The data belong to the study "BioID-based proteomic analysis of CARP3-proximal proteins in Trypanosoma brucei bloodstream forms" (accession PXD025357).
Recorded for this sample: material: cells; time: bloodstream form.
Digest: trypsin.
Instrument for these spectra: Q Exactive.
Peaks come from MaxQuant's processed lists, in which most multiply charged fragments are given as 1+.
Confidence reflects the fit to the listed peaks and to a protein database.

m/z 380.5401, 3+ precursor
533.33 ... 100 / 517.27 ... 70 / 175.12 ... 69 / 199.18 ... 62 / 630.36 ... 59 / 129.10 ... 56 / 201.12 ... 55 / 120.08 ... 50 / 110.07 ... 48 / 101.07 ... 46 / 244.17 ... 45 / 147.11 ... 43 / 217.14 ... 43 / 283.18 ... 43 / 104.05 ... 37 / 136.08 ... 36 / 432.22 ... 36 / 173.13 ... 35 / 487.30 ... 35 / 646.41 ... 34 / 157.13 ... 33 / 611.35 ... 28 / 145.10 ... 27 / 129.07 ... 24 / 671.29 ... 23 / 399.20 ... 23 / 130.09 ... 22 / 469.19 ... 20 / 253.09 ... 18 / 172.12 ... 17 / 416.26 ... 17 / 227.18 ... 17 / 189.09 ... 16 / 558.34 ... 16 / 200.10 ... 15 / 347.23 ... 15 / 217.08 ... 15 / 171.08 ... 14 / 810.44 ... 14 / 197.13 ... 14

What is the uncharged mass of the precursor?
The expression (m/z − 1.00728) × 3 evaluates to 1138.598 Da.

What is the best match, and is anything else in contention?
1) TDLAQVIHDK [high]

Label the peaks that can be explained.
y1-18	129.10
immonium H	110.07
immonium Q	101.07
y1	147.11
y5	611.35
y3	399.20
y1-17	130.09
a2	189.09
y3^2+	200.10
b2	217.08
y7	810.44

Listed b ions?
b2.

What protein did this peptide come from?
Mitogen-activated protein kinase, putative (Tb08.10J17.560, Q580Z7), residues 117 to 126.

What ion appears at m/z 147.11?
The ion y1 gives the peak at m/z 147.11; it corresponds to the last residue (K), charge 1+.

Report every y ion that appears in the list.
y1, y3, y5 and y7.